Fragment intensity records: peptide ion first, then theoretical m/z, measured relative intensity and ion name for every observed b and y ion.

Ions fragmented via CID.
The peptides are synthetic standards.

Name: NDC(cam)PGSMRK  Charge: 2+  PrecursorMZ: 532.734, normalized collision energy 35
MZ=230.077|INT=4 b2+
MZ=261.147|INT=1 y4++
MZ=289.658|INT=1 y5++
MZ=303.214|INT=2 y2+
MZ=338.184|INT=2 y6++
MZ=390.108|INT=21 b3+
MZ=418.199|INT=100 y7++
MZ=434.254|INT=3 y3+
MZ=459.681|INT=2 b8++
MZ=475.713|INT=7 y8++
MZ=487.161|INT=3 b4+
MZ=521.286|INT=4 y4+
MZ=544.182|INT=1 b5+
MZ=578.308|INT=6 y5+
MZ=631.214|INT=1 b6+
MZ=675.361|INT=56 y6+
MZ=762.255|INT=1 b7+
MZ=835.391|INT=8 y7+
MZ=918.356|INT=3 b8+
MZ=950.418|INT=1 y8+

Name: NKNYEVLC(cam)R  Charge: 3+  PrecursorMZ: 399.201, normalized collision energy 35
MZ=168.078|INT=1 y2++
MZ=175.119|INT=6 y1+
MZ=179.098|INT=1 b3++
MZ=224.620|INT=24 y3++
MZ=243.145|INT=3 b2+
MZ=260.629|INT=1 b4++
MZ=274.155|INT=31 y4++
MZ=325.151|INT=62 b5++
MZ=335.150|INT=39 y2+
MZ=338.676|INT=3 y5++
MZ=357.188|INT=6 b3+
MZ=374.685|INT=70 b6++
MZ=431.227|INT=12 b7++
MZ=448.234|INT=100 y3+
MZ=477.229|INT=22 y7++
MZ=520.251|INT=7 b4+
MZ=541.277|INT=6 y8++
MZ=547.302|INT=60 y4+
MZ=649.294|INT=42 b5+
MZ=676.345|INT=1 y5+
MZ=748.362|INT=13 b6+
MZ=839.408|INT=1 y6+
MZ=861.446|INT=1 b7+
MZ=953.451|INT=1 y7+

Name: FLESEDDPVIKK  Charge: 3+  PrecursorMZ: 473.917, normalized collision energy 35
MZ=138.108|INT=1 y2++
MZ=147.113|INT=2 y1+
MZ=194.650|INT=1 y3++
MZ=244.184|INT=1 y4++
MZ=261.160|INT=85 b2+
MZ=275.208|INT=5 y2+
MZ=292.710|INT=100 y5++
MZ=350.224|INT=34 y6++
MZ=388.292|INT=10 y3+
MZ=390.202|INT=14 b3+
MZ=407.737|INT=12 y7++
MZ=477.234|INT=1 b4+
MZ=487.360|INT=6 y4+
MZ=515.774|INT=67 y9++
MZ=584.413|INT=51 y5+
MZ=606.277|INT=4 b5+
MZ=636.838|INT=64 y11++
MZ=637.319|INT=65 b11++
MZ=699.440|INT=10 y6+
MZ=721.304|INT=14 b6+
MZ=814.467|INT=5 y7+
MZ=836.331|INT=26 b7+
MZ=933.384|INT=1 b8+
MZ=943.509|INT=1 y8+
MZ=1030.542|INT=1 y9+
MZ=1032.452|INT=1 b9+
MZ=1145.536|INT=1 b10+

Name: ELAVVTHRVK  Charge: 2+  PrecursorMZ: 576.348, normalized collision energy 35
MZ=243.134|INT=10 b2+
MZ=246.181|INT=4 y2+
MZ=314.171|INT=22 b3+
MZ=320.698|INT=4 y5++
MZ=370.232|INT=7 y6++
MZ=402.282|INT=16 y3+
MZ=413.239|INT=19 b4+
MZ=419.767|INT=14 y7++
MZ=453.761|INT=18 b8++
MZ=455.285|INT=50 y8++
MZ=503.296|INT=40 b9++
MZ=512.308|INT=93 b5+
MZ=539.341|INT=38 y4+
MZ=613.356|INT=3 b6+
MZ=640.389|INT=84 y5+
MZ=739.457|INT=100 y6+
MZ=750.414|INT=5 b7+
MZ=838.526|INT=22 y7+
MZ=906.516|INT=11 b8+
MZ=909.563|INT=20 y8+
MZ=1005.584|INT=15 b9+
MZ=1022.647|INT=2 y9+

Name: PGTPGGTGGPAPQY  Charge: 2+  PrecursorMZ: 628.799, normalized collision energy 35
MZ=182.081|INT=2 y1+
MZ=256.129|INT=24 b3+
MZ=310.140|INT=2 y2+
MZ=353.182|INT=1 b4+
MZ=407.193|INT=92 y3+
MZ=410.203|INT=5 b5+
MZ=467.225|INT=4 b6+
MZ=478.230|INT=2 y4+
MZ=568.273|INT=10 b7+
MZ=575.282|INT=16 y5+
MZ=625.294|INT=1 b8+
MZ=632.304|INT=1 y6+
MZ=682.315|INT=7 b9+
MZ=689.325|INT=16 y7+
MZ=779.368|INT=1 b10+
MZ=790.373|INT=5 y8+
MZ=847.394|INT=6 y9+
MZ=850.405|INT=100 b11+
MZ=904.416|INT=4 y10+
MZ=947.458|INT=2 b12+
MZ=1001.469|INT=43 y11+
MZ=1075.517|INT=13 b13+
MZ=1102.516|INT=1 y12+
MZ=1159.538|INT=1 y13+

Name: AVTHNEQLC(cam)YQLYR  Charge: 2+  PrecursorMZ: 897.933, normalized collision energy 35
MZ=272.160|INT=1 b3+
MZ=338.182|INT=7 y2+
MZ=409.219|INT=10 b4+
MZ=447.227|INT=1 b8++
MZ=451.266|INT=14 y3+
MZ=523.262|INT=9 b5+
MZ=527.243|INT=1 b9++
MZ=572.284|INT=1 y8++
MZ=579.325|INT=16 y4+
MZ=652.305|INT=15 b6+
MZ=672.804|INT=1 b11++
MZ=693.827|INT=1 y10++
MZ=729.346|INT=1 b12++
MZ=742.388|INT=23 y5+
MZ=762.357|INT=72 y11++
MZ=780.363|INT=17 b7+
MZ=810.877|INT=1 b13++
MZ=812.880|INT=100 y12++
MZ=862.415|INT=8 y13++
MZ=902.419|INT=24 y6+
MZ=1015.503|INT=40 y7+
MZ=1053.478|INT=10 b9+
MZ=1143.562|INT=40 y8+
MZ=1216.542|INT=14 b10+
MZ=1272.604|INT=47 y9+
MZ=1344.600|INT=11 b11+
MZ=1386.647|INT=78 y10+
MZ=1457.684|INT=12 b12+
MZ=1523.706|INT=7 y11+
MZ=1620.748|INT=17 b13+
MZ=1624.754|INT=2 y12+

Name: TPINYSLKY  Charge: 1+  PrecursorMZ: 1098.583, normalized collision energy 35
MZ=310.176|INT=1 y2+
MZ=312.192|INT=1 b3+
MZ=423.260|INT=2 y3+
MZ=426.235|INT=4 b4+
MZ=510.292|INT=5 y4+
MZ=589.298|INT=23 b5+
MZ=673.356|INT=13 y5+
MZ=676.330|INT=14 b6+
MZ=787.398|INT=30 y6+
MZ=789.414|INT=38 b7+
MZ=900.483|INT=34 y7+
MZ=917.509|INT=100 b8+
MZ=997.535|INT=5 y8+

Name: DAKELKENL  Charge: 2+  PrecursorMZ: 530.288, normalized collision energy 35
MZ=187.071|INT=3 b2+
MZ=246.145|INT=3 y2+
MZ=252.145|INT=1 y4++
MZ=279.150|INT=1 b5++
MZ=315.166|INT=4 b3+
MZ=343.198|INT=1 b6++
MZ=373.208|INT=1 y6++
MZ=375.187|INT=2 y3+
MZ=437.256|INT=45 y7++
MZ=444.209|INT=13 b4+
MZ=464.740|INT=17 b8++
MZ=472.774|INT=100 y8++
MZ=503.282|INT=14 y4+
MZ=557.293|INT=20 b5+
MZ=616.366|INT=25 y5+
MZ=685.388|INT=7 b6+
MZ=745.409|INT=41 y6+
MZ=814.430|INT=7 b7+
MZ=873.504|INT=4 y7+
MZ=928.473|INT=1 b8+
MZ=944.541|INT=1 y8+